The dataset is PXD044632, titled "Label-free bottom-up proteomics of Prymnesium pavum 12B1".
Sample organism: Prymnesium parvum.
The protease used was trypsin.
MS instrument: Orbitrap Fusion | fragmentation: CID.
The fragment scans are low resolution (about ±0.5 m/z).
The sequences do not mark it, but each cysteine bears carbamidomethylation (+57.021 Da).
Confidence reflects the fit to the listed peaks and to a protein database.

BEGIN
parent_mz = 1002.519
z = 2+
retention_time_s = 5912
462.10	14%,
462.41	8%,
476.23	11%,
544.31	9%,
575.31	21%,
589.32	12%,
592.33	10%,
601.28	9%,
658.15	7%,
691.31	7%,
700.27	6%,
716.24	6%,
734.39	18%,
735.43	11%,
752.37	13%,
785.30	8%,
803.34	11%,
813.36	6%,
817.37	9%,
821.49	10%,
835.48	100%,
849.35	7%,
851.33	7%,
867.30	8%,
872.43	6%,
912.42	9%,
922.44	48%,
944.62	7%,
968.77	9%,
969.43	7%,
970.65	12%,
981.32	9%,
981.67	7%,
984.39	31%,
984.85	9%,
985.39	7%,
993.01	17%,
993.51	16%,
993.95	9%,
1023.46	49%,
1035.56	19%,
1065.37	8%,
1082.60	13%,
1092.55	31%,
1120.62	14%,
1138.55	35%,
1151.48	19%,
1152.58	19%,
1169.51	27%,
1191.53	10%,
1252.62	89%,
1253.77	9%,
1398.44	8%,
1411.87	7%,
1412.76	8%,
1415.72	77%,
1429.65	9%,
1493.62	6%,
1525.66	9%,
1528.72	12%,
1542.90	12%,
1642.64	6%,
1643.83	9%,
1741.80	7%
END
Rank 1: LLGSTLEVVGGDASIQGMTR
Chance of being right: 90%
Also possible: nothing close
Modified residues: none; Chemical formula: C84H146N24O30S; Calculated mass: 2003.0357 Da; Bonds covered: 5 of 19; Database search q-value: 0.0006; Protein's organism: Prymnesium parvum; Order taken from the database: L1-S4, T5-V8, G11-I15, Q16-R20
Fragment annotation: y5-NH3 575.31, y5 592.33, b8 813.36, y16^2 817.37, b9 912.42, b10 969.43, precursor-H2O^2 993.51, y10 1035.56, y11 1092.55, y12 1191.53, b15 1412.76